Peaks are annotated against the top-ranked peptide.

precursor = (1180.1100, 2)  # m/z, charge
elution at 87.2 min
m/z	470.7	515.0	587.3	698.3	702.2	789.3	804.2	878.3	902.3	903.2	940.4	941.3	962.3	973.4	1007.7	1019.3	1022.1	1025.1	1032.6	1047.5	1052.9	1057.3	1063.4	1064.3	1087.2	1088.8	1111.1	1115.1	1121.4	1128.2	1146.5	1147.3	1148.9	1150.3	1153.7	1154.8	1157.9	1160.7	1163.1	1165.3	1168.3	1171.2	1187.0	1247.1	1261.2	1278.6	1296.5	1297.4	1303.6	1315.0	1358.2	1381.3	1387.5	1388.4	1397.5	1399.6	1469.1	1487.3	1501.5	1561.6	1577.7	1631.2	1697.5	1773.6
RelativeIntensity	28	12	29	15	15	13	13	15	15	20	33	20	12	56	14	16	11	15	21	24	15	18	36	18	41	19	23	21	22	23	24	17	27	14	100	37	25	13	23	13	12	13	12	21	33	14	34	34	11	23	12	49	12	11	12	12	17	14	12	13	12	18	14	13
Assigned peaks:
y5	587.3
y6	702.2
y8	902.3
y9	973.4
y12	1296.5
b4	515.0
b8	962.3
b9	1063.4
y12-H2O	1278.6
precursor-H2O²⁺	1171.2
b9 isotope	1064.3
y12 isotope	1297.4
Top hit: (+57.02)-TWGLFDGQTPLLAVTDPETIK, probability 65%; or something else, probability 35%
Precursor neutral mass: 2358.205 Da

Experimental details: The sample: material: liver. The protein sample was treated with trypsin for digestion. Fragment ions were generated by CID. Expect fragment mass errors of up to 0.5 m/z.